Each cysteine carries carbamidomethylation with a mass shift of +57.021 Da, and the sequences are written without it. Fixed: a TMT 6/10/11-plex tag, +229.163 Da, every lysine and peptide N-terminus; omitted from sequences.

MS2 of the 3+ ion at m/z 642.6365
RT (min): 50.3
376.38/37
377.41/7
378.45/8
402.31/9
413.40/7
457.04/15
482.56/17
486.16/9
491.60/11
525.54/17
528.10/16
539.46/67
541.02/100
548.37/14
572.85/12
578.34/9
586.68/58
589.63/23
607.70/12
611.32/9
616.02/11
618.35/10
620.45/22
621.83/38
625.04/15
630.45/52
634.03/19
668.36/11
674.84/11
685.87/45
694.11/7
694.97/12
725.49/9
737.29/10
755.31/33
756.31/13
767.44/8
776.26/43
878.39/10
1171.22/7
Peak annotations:
376.38 y1
539.46 y2
668.36 y3
755.31 y4
378.45 y4^2+
413.40 b4^2+
457.04 b5^2+
586.68 b7^2+
694.11 b9^2+
776.26 b10^2+
756.31 y4 M+1
Top candidate: FCCQSCVSEYK (high, 99%)
Chemical formula: C76[13C]8H130N18[15N]2O25S3
Monoisotopic mass: 1924.8887 Da
Share of listed intensity explained: 35%
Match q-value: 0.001
Protein: Zinc finger MYM-type protein 2 (ZMYM2, Q9UBW7)
Location: 493-503
Organism: Homo sapiens
Observed mass: 1924.888 Da
Residues whose order the peaks leave open: F1-Q4, C6-V7

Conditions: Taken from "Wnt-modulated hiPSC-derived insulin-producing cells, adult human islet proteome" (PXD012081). Sample species: Homo sapiens. Sample details: run type: fraction series; material: hiPSC-derived pancreatic endocrine cells and adult pancreatic islets (mixed in TMT pool); extract: basic pH reversed-phase peptide fraction. Peptides were generated by digestion with trypsin. Fragmentation: CID; instrument: Orbitrap Fusion. Fragments were measured at unit resolution, so match them within 0.5 m/z.